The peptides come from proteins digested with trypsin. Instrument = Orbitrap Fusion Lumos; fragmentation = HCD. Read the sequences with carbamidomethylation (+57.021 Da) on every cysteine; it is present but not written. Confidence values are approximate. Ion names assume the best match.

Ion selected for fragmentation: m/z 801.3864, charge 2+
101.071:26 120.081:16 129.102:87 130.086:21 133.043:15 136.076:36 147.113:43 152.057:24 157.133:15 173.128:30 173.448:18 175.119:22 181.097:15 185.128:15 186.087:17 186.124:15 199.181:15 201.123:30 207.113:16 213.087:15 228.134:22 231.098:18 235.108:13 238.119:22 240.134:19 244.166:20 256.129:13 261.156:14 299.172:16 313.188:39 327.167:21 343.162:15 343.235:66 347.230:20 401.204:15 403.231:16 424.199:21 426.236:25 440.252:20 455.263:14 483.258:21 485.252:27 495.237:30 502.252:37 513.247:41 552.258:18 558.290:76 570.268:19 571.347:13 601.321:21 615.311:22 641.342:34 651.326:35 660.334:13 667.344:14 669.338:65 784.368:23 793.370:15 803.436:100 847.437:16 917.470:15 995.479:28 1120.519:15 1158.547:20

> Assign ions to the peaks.
147.113 y1 +K, 261.156 y2 +N, 403.231 y4 +AA, 667.344 y6 +TY, 995.479 y9 +AQE, 1158.547 y10 +Y, 185.128 b2 +LA, 313.188 b3 +Q, 129.102 y1-18, 130.086 y1-17, 157.133 a2, 101.071 Imm-Q, 136.076 Imm-Y

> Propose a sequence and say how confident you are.
LAQMYAQETYAANK
Probability correct: 99%

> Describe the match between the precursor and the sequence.
The theoretical value, m/z 801.3850, yields a relative error of +1.7 ppm.

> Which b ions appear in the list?
b2 and b3.

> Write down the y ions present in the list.
y1, y2, y4, y6, y9 and y10.